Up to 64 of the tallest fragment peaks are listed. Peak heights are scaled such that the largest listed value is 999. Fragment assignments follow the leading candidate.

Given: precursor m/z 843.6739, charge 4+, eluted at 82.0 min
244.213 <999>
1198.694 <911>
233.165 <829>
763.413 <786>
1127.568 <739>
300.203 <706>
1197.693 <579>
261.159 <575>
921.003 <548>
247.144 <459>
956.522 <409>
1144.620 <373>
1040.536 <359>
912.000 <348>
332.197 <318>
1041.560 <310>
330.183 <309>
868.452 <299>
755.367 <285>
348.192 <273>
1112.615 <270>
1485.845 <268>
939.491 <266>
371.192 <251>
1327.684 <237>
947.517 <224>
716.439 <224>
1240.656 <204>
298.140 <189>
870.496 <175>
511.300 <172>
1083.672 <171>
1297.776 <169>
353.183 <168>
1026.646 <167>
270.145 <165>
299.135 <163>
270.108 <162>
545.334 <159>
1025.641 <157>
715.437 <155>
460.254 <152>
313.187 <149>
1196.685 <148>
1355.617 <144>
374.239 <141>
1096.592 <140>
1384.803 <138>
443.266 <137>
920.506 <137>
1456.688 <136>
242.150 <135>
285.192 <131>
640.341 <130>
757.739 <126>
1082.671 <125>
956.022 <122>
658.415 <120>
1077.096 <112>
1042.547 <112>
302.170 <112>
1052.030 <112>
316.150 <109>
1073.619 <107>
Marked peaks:
261.159: y2
374.239: y3
511.300: y4
640.341: y5
755.367: y6
868.452: y7
939.491: y8
1040.536: y9
1127.568: y10
1240.656: y11
1327.684: y12
247.144: b2
348.192: b3
330.183: b3-H2O
443.266: b4-H2O
302.170: int. LST
Proposed sequence: VFTLADEGTFIHQEGGITQSLSTAIDEHLNK, probability 0.90
Molecular formula: C148H231N39O51
Explained intensity: 27%
Bond coverage: 13 of 30
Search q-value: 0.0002
Organism: Entamoeba histolytica
Precursor neutral mass: 3370.666 Da
Order not fixed by the main ion series: V1-F2, L4-Q19, N30-K31

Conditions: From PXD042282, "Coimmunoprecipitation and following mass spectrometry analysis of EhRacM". The specimen is from Entamoeba histolytica HM-1:IMSS. Recorded for this sample: strain: HM-1:IMSS; material: trophozoites; genotype: empty vector (pEhEx-HA mock); treatment: DSP crosslinking; medium: BIS medium; extract: anti-HA co-immunoprecipitation eluate. Peptides were produced with trypsin as the protease. MS instrument: Orbitrap Fusion Lumos.